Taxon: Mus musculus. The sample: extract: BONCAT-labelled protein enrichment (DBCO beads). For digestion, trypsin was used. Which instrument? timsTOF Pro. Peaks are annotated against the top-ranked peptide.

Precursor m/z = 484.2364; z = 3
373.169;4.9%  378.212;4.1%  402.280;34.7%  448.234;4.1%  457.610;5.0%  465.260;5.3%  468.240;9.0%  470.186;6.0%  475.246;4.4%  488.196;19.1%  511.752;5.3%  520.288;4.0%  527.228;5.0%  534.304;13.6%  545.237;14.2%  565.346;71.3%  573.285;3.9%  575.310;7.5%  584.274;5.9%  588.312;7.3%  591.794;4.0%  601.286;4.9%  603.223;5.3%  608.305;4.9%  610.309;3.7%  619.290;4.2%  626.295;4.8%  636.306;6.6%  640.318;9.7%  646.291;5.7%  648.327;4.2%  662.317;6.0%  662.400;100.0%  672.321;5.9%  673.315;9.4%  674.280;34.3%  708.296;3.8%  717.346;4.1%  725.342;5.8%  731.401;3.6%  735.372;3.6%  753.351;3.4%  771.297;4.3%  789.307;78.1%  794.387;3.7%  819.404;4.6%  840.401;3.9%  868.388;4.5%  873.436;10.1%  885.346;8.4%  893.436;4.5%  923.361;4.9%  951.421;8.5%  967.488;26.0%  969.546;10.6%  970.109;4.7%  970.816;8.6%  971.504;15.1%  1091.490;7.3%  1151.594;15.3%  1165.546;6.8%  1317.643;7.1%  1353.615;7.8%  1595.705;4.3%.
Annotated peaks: {"y3+ +VRK": 402.280, "y4+ +Y": 565.346, "y5+ +P": 662.400, "b4+": 545.237, "b5+ +E": 674.280, "b6+ +D": 789.307, "b4-H2O+": 527.228, "b6-H2O+": 771.297, "internal-KDE": 373.169, "internal-KDED": 488.196}
Peptide matches:
#1 [Formyl]-C[Carbamidomethyl]LKDEDPYVRK (0.85)
Formula: C62H99N17O21S; Intensity explained: 51%; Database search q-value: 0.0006; Neutral mass: 1449.687 Da; Order not shown by the fragments: C1-D4, V9-K11